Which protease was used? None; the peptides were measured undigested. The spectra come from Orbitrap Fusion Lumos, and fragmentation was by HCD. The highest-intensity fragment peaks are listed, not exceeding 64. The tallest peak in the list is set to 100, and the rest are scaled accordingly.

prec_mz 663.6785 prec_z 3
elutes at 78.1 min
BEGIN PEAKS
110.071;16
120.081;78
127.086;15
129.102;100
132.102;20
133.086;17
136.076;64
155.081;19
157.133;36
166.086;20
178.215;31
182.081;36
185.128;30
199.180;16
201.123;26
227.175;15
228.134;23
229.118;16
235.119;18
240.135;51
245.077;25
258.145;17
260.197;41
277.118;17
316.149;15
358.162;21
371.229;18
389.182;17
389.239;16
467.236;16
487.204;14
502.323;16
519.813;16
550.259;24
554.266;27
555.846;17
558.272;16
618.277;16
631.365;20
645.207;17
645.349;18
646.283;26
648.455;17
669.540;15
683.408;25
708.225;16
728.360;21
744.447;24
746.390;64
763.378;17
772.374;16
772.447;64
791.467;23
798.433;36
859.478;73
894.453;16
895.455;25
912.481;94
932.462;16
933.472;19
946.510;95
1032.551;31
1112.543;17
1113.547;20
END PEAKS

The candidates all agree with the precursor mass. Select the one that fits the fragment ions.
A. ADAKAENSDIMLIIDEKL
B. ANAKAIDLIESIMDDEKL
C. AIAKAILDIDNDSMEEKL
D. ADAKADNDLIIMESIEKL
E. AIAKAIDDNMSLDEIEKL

Option E: AIAKAIDDNMSLDEIEKL. For the b and y ions, the match counts are 4 for A, 3 for B, 4 for C, 4 for D and 12 for E.

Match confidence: high
Labelled peaks: 132.102 y1, 157.133 a2, 185.128 b2, 260.197 y2, 316.149 internal SLD, 358.162 internal LDE, 371.229 y3-18, 389.239 y3, 487.204 internal DEIE, 502.323 y4, 631.365 y5, 683.408 b7, 746.390 y6, 798.433 b8, 859.478 y7, 895.455 b9-17, 912.481 b9, 946.510 y8, 1112.543 b11-18, 1113.547 b11-18 13C